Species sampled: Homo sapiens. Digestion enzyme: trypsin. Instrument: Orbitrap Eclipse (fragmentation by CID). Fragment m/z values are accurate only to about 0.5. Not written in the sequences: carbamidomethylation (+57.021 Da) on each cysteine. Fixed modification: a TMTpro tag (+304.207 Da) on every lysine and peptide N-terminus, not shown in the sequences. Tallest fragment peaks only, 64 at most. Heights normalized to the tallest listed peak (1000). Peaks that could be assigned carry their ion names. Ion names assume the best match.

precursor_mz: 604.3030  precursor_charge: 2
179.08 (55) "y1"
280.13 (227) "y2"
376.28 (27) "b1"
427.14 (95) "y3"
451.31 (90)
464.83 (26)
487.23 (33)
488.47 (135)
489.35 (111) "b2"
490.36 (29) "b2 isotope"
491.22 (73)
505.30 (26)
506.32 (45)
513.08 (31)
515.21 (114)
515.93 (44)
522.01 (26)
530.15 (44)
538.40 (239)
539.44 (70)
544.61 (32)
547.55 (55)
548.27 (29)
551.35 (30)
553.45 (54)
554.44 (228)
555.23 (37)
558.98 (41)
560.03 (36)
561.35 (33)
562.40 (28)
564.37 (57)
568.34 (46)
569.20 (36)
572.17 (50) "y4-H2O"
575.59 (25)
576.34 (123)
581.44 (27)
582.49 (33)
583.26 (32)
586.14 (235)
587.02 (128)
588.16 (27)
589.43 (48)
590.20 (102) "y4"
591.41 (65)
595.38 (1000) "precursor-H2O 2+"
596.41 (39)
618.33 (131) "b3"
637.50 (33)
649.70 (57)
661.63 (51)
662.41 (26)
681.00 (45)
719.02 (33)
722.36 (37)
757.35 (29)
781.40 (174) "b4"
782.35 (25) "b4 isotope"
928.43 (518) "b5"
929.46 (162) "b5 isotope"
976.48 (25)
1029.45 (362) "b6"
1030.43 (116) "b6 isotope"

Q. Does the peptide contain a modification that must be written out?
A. Nope.

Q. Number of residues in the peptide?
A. Peptide length = 7 residues.

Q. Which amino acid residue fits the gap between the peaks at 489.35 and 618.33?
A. The gap equals 128.98 and corresponds to glutamate (E), which has a residue mass of 129.04.

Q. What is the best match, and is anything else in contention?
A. ALEYFTC (very high, 99%)

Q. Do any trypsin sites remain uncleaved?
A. No, none.

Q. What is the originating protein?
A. Superkiller complex protein 3 (SKIC3, Q6PGP7), residues 699 to 705.

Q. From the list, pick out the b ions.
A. b1, b2, b3, b4, b5 and b6.

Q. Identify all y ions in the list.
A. y1, y2, y3 and y4.